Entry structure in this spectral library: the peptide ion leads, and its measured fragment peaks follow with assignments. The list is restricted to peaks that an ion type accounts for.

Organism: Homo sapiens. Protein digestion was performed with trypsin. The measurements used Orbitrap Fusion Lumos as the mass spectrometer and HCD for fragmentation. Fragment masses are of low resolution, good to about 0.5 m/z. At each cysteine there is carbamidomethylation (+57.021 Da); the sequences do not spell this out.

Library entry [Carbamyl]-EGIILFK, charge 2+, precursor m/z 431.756
120.08/13% = immonium F
129.06/22% = y1-H2O
145.00/62% = a1
147.10/31% = y1
173.02/71% = b1
230.02/22% = b2
276.08/8% = y2-H2O
294.18/97% = y2
315.13/11% = a3
326.08/7% = b3-NH3
343.18/12% = b3
407.29/86% = y3
408.26/11% = y3 isotope
520.36/67% = y4
521.32/15% = y4 isotope
633.46/7% = y5
672.44/12% = y6-H2O
690.44/100% = y6
691.49/26% = y6 isotope
Match confidence: 90%